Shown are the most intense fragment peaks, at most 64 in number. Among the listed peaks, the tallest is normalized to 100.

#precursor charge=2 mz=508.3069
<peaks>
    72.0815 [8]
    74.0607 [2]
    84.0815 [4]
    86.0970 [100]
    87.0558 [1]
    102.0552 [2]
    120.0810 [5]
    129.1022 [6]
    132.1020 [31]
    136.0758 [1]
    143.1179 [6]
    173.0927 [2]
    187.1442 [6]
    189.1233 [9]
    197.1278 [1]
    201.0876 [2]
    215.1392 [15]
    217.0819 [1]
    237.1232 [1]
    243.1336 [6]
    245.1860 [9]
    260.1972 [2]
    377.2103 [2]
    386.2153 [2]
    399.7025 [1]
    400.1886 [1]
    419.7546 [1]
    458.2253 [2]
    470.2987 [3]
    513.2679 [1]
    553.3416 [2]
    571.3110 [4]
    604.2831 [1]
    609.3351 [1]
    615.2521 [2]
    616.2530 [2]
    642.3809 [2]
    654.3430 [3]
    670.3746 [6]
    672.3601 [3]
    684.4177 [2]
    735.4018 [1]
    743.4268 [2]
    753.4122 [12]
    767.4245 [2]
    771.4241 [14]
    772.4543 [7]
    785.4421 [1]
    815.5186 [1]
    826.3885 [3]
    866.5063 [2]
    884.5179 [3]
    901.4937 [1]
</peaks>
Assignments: {"y1 +I": 132.1020, "y2 +I": 245.1860, "y7": 815.5186, "b2 +AE": 201.0876, "b4 +KE": 458.2253, "b5 +L": 571.3110, "b6 +V": 670.3746, "b7 +T": 771.4241, "b7(2+)": 386.2153, "b8 +I": 884.5179, "b7-H2O": 753.4122, "b7-H2O(2+)": 377.2103, "b8-H2O": 866.5063, "a2": 173.0927, "a6": 642.3809, "a7": 743.4268, "internal TI-CO": 187.1442, "internal TI-H2O": 197.1278, "internal TI": 215.1392, "internal EL": 243.1336, "internal KELV": 470.2987, "imm. V": 72.0815, "imm. T": 74.0607, "imm. K-NH3": 84.0815, "imm. L/I": 86.0970, "imm. E": 102.0552}
Sequence: AEKELVTII
Reliability: high
Mods: none; Elemental formula: C46H82N10O15; Theoretical neutral mass: 1014.5961 Da; Mass error: +3.1 ppm; Bonds covered: 6 of 8; Protein match: DNA replication complex GINS protein PSF2 (GINS2, Q9Y248); Taxon: Homo sapiens; Order not fixed by the main ion series: A1-E2, K3-E4

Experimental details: The sample is from Homo sapiens. Sample conditions: strain: HMy2.C1R transfected with HLA-B*40:02; material: B lymphoblastoid cells; extract: HLA class I-bound peptides (W6/32 immunoaffinity, acid elution). There was no protease digestion in this experiment. How were the spectra acquired? On Q Exactive, using HCD.